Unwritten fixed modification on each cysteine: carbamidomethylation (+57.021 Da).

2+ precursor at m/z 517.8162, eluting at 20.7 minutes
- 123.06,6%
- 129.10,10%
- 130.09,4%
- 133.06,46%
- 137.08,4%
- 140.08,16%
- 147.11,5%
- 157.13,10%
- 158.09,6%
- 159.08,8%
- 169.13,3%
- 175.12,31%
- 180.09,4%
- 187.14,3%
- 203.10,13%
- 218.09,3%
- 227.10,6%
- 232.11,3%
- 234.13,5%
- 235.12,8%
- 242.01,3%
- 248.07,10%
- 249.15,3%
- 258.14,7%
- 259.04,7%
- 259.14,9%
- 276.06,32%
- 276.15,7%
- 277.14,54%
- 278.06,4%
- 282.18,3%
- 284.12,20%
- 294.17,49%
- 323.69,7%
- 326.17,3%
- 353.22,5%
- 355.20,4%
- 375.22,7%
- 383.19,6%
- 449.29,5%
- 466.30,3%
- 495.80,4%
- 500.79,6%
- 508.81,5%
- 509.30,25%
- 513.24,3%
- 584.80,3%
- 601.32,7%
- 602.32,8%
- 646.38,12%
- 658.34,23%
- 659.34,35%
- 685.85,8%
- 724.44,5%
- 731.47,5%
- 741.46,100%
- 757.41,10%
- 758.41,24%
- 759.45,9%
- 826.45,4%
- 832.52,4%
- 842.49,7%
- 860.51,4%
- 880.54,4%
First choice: HRPLAAITR
Chance of being right: 99%
Formula: C45H79N17O11; Calculated mass: 1033.6145 Da; Precursor mass error: +3.2 ppm; Share of listed intensity explained: 45%; Backbone bonds with an ion: 4 of 8; Protein: Galectin (GRIFIN, E1BEM8); Protein positions: 110-118; Protein's organism: Bos taurus; Order not shown by the fragments: P3-A6, I7-T8
Ions assigned:
* 175.12 = y1
* 741.46 = y7
* 449.29 = y8(2+)
* 294.17 = b2
* 646.38 = b6
* 323.69 = b6(2+)
* 860.51 = b8
* 158.09 = y1-NH3
* 259.14 = y2-NH3
* 724.44 = y7-NH3
* 880.54 = y8-NH3
* 276.15 = b2-H2O
* 277.14 = b2-NH3
* 842.49 = b8-H2O
* 832.52 = a8
* 508.81 = precursor-H2O(2+)
* 509.30 = precursor-NH3(2+)
* 282.18 = PLA internal
* 353.22 = PLAA internal
* 466.30 = PLAAI internal
Likely also present: DCVGPEVEK, charge 2, m/z 516.74; its peaks: y1 147.11, b2 276.06, y3 375.22, y5 601.32, y6 658.34, y7 757.41

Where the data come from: Sample species: Bos taurus. Digestion: trypsin. Instrument: Q Exactive Plus, HCD.